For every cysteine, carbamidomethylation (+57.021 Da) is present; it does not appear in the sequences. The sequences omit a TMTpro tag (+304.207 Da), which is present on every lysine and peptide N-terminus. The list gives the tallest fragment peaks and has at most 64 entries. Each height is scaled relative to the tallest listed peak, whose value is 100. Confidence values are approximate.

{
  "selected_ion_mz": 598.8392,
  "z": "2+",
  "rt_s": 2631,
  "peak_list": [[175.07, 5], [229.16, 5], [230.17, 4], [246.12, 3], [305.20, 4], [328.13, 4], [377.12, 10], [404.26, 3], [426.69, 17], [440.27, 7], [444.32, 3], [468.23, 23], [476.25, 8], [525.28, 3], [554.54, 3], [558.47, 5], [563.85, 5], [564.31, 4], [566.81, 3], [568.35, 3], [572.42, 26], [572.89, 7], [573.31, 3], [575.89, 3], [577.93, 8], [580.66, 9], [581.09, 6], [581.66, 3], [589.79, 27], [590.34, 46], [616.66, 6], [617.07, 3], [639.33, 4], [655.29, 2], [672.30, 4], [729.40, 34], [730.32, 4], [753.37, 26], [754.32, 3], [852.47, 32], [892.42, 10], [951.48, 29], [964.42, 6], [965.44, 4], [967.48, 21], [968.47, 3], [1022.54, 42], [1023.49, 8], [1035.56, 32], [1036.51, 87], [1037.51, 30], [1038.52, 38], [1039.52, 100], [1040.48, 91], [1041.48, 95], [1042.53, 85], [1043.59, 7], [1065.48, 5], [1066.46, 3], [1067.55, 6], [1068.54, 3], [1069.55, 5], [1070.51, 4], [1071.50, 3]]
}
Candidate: YGNNVVAR
Probability: 0.99
Next best: none
Modified residues: only the fixed ones
Formula: C46[13C]7H86N14[15N]2O15
Calculated monoisotopic mass: 1195.6634 Da
Precursor mass error: +0.4 ppm
Bond coverage: 7 of 7
Organism: Streptomyces formicae
Residues whose order the peaks leave open: none
What each peak is: 175.07 (y1), 246.12 (y2), 444.32 (y4), 558.47 (y5), 672.30 (y6), 729.40 (y7), 468.23 (b1), 525.28 (b2), 639.33 (b3), 753.37 (b4), 852.47 (b5), 951.48 (b6), 1022.54 (b7), 229.16 (y2-NH3), 655.29 (y6-NH3), 440.27 (a1), 589.79 (precursor-H2O 2+), 730.32 (y7 isotope), 754.32 (b4 isotope), 1023.49 (b7 isotope)

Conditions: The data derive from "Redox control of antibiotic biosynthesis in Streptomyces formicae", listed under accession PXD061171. Source organism: Streptomyces formicae. Experimental condition: material: whole-cell biomass; medium: SFM agar; time: 5 days growth. Enzymatic digestion was performed using trypsin. Instrument = Orbitrap Eclipse; fragmentation = CID. Fragment m/z values are accurate only to about 0.5.